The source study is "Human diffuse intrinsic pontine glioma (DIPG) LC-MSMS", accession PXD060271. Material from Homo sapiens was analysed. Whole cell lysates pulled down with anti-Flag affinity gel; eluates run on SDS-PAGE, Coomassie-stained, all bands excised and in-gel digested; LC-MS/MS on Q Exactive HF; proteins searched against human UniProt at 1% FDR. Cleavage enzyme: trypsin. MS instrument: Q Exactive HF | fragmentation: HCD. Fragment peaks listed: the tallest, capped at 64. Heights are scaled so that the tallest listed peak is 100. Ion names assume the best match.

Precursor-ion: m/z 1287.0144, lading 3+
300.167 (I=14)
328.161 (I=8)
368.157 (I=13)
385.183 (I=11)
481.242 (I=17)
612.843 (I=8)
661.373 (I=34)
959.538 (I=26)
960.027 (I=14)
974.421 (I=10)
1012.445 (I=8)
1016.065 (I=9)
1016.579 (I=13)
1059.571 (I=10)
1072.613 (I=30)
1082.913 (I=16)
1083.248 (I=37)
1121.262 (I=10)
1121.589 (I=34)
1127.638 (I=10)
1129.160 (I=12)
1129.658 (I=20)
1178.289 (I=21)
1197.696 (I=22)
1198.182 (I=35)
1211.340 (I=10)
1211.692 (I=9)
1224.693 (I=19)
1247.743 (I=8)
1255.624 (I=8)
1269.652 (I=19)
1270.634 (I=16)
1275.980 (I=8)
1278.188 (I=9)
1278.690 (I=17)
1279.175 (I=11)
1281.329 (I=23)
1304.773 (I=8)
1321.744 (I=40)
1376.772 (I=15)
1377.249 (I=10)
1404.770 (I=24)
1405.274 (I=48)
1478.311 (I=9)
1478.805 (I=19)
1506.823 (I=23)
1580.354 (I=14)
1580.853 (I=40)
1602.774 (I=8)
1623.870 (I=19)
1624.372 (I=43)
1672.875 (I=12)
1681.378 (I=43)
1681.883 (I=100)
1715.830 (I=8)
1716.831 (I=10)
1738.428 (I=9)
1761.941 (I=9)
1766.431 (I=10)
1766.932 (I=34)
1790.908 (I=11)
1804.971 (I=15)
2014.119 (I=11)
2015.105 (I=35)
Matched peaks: 300.17 a4 | 328.16 b4 | 368.16 b5-NH3 | 385.18 b5 | 481.24 b6-NH3 | 612.84 y12 2+ | 661.37 y13 2+ | 959.54 y9 | 1016.07 y19 2+ | 1072.61 y20 2+ | 1127.64 y11 | 1129.16 y21 2+ | 1129.66 y21 2+ M+1 | 1197.70 y22 2+ | 1224.69 y12 | 1269.65 b25 2+ | 1281.33 precursor-NH3 3+ | 1321.74 y13 | 1404.77 y27 2+ | 1405.27 y27 2+ M+1 | 1478.31 y28 2+ | 1478.81 y28 2+ M+1 | 1506.82 y29 2+ | 1580.35 y30 2+ | 1580.85 y30 2+ M+1 | 1623.87 y31 2+ | 1624.37 y31 2+ M+1 | 1672.88 y32-NH3 2+ | 1681.38 y32 2+ | 1681.88 y32 2+ M+1 | 1715.83 b18 | 1716.83 b18 M+1 | 1761.94 y17 | 1766.43 y34 2+ | 1766.93 y34 2+ M+1 | 2014.12 y19-NH3
First choice: GGNVGIN[+0.9840]SFGFGGSNVHIILRPNTQPPPAPAPHATLPR (prob. 0.85)
Modifications: deamidation on N7
Bonds covered: 17 of 37
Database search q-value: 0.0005
Organism: Homo sapiens